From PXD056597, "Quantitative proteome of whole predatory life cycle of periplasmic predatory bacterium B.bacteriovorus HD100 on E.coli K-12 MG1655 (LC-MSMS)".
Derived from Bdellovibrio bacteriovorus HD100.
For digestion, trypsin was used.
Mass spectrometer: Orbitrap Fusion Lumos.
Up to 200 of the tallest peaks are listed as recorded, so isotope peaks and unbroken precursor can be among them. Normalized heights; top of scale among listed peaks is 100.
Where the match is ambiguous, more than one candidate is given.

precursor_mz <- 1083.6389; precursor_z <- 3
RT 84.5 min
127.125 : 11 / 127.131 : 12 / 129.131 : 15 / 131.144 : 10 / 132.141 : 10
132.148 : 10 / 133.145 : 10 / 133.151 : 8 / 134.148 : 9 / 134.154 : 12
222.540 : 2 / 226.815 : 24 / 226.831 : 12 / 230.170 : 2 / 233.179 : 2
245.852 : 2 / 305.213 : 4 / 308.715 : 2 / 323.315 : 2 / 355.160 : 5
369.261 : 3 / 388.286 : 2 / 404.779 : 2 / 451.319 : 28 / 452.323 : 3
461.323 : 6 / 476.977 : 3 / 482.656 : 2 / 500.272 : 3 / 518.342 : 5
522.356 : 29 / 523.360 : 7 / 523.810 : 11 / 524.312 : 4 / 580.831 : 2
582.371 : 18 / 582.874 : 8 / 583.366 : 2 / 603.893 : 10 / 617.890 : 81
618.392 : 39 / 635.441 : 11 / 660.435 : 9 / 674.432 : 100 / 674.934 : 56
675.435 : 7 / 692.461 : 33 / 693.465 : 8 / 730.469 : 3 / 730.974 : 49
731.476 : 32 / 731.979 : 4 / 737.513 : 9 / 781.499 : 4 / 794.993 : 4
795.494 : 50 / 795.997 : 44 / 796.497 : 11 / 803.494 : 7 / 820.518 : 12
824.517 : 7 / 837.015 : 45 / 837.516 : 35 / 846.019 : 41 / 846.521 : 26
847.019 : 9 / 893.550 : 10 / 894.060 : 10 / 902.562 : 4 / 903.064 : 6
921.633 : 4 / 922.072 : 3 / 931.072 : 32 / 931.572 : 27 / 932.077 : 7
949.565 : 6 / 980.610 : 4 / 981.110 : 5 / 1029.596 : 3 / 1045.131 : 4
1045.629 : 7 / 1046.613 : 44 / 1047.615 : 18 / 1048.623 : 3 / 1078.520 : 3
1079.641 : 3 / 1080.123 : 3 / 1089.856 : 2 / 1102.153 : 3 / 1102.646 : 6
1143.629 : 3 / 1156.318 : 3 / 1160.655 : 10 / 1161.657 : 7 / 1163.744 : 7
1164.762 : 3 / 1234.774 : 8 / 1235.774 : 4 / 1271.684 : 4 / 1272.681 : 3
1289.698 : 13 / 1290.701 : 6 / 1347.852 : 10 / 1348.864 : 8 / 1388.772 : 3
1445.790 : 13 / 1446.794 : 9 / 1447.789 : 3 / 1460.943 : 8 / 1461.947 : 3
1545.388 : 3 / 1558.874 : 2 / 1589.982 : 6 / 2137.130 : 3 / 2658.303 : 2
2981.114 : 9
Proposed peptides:
  (tmtpro)-K(tmtpro)ALNQAIIETLGVENPEQGLAK(tmtpro) - 99%
Explained intensity: 90%
Cleavages seen: 21 of 21
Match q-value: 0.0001
Source protein: Uncharacterized protein (Bd3604, Q6MHE5)
Protein positions: 79-100
Taxon: Bdellovibrio bacteriovorus
Precursor neutral mass: 3247.895 Da
Order not shown by the fragments: none
Peak assignments: 127.13 = reporter, 127.13 = reporter, 129.13 = reporter, 131.14 = reporter, 132.14 = reporter, 132.15 = reporter, 133.15 = reporter, 133.15 = reporter, 134.15 = reporter, 134.15 = reporter, 305.21 = tag ion, 355.16 = int. PEQ, 369.26 = b1^2, 404.78 = b2^2, 451.32 = y1, 452.32 = y1 M+1, 461.32 = b3^2, 518.34 = b4^2, 522.36 = y2, 523.36 = y2 M+1, 523.81 = y7^2, 524.31 = y7^2 M+1, 580.83 = y8^2, 582.37 = b5^2, 582.87 = b5^2 M+1, 617.89 = b6^2, 618.39 = b6^2 M+1, 635.44 = y3, 674.43 = b7^2, 674.93 = b7^2 M+1, 675.44 = b7^2 M+2, 692.46 = y4, 693.47 = y4 M+1, 730.97 = b8^2, 731.48 = b8^2 M+1, 731.98 = b8^2 M+2, 737.51 = b1, 795.49 = b9^2, 796.00 = b9^2 M+1, 796.50 = b9^2 M+2, 803.49 = y5-NH3, 820.52 = y5, 837.02 = b10-H2O^2, 837.52 = b10-H2O^2 M+1, 846.02 = b10^2, 846.52 = b10^2 M+1, 847.02 = b10^2 M+2, 893.55 = b11-H2O^2, 902.56 = b11^2, 903.06 = b11^2 M+1, 921.63 = b3, 922.07 = b12-H2O^2, 931.07 = b12^2, 931.57 = b12^2 M+1, 932.08 = b12^2 M+2, 949.57 = y6, 980.61 = b13^2, 981.11 = b13^2 M+1, 1029.60 = y7-NH3, 1045.13 = b14^2, 1045.63 = b14^2 M+1, 1046.61 = y7, 1047.62 = y7 M+1, 1048.62 = y7 M+2, 1102.15 = b15^2, 1102.65 = b15^2 M+1, 1143.63 = y8-NH3, 1160.66 = y8, 1161.66 = y8 M+1, 1163.74 = b5, 1234.77 = b6, 1235.77 = b6 M+1, 1271.68 = y9-H2O, 1272.68 = y9-H2O M+1, 1289.70 = y9, 1290.70 = y9 M+1, 1347.85 = b7, 1348.86 = b7 M+1, 1388.77 = y10, 1445.79 = y11, 1446.79 = y11 M+1, 1447.79 = y11 M+2, 1460.94 = b8, 1461.95 = b8 M+1, 1558.87 = y12, 1589.98 = b9